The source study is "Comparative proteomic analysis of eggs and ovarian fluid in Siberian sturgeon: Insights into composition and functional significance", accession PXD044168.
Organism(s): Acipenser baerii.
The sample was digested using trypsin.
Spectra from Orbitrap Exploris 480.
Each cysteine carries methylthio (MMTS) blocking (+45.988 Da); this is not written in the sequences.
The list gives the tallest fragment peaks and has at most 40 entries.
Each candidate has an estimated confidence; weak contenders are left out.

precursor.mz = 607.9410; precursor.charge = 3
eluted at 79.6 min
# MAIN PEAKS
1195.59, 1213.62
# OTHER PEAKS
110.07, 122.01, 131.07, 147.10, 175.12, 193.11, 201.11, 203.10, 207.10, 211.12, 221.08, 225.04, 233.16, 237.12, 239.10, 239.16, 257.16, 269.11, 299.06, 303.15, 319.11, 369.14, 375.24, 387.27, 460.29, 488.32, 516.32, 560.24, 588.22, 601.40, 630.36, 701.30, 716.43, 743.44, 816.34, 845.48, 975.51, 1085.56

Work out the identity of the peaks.
175.12 y1 +R
387.27 y3 +LV
516.32 y4 +E
630.36 y5 +N
743.44 y6 +L
269.11 b2 +HM
221.08 b4^2 +DG
588.22 b5 +F
701.30 b6 +L
816.34 b7 +D
257.16 y2-17
110.07 imm H

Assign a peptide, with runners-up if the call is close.
HMDGFLDCNLNELVR (prob. 99%)

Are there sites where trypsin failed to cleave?
No, none.

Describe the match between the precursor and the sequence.
We calculate m/z 607.9409, so the error is +0.2 ppm.

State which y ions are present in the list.
y1, y3, y4, y5 and y6.